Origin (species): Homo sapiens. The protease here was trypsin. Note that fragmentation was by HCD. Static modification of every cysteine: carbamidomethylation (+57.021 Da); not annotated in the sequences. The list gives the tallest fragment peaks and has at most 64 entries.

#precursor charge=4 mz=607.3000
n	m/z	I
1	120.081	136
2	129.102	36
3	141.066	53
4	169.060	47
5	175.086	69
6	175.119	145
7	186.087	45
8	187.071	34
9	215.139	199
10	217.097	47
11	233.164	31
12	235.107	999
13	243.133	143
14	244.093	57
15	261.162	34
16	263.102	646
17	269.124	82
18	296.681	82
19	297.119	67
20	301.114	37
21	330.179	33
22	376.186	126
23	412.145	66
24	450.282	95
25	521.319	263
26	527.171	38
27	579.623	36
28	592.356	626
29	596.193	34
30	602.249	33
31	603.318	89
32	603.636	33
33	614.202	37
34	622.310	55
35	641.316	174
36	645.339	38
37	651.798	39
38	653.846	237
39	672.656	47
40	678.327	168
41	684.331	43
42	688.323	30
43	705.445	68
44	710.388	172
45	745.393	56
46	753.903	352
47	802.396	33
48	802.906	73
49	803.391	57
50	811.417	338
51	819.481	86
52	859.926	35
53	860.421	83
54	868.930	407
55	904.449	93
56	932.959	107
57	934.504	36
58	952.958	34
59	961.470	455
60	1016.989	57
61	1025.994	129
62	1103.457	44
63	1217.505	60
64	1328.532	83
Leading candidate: DFIEGGADDSITRDDNIAAFKR (fairly confident)
Modifications: none
Chemical formula: C103H160N30O38
Calculated mass: 2425.1510 Da
Intensity explained: 85%
Protein's organism: Homo sapiens
Order taken from the database: D1-F2, R13-D14, F20-K21
Peak assignments: y1+ 175.119, y3+ 450.282, y4+ 521.319, y4++ 261.162, y5+ 592.356, y5++ 296.681, y6+ 705.445, y7+ 819.481, y8+ 934.504, y10++ 603.318, y11++ 653.846, y12++ 710.388, y13++ 753.903, y14++ 811.417, y15++ 868.930, y15+++ 579.623, y16++ 904.449, y17++ 932.959, y17+++ 622.310, y18++ 961.470, y18+++ 641.316, y19++ 1025.994, y19+++ 684.331, b2+ 263.102, b3+ 376.186, y11-NH3++ 645.339, y13-NH3++ 745.393, y14-NH3++ 802.906, y15-H2O++ 859.926, y15-NH3++ 860.421, y18-NH3++ 952.958, y19-H2O++ 1016.989, a2+ 235.107, int(EG-H2O) 169.060, int(GGA) 186.087, int(EG) 187.071, int(IT) 215.139, int(IE) 243.133, int(EGG) 244.093, int(GGAD) 301.114, Imm-F 120.081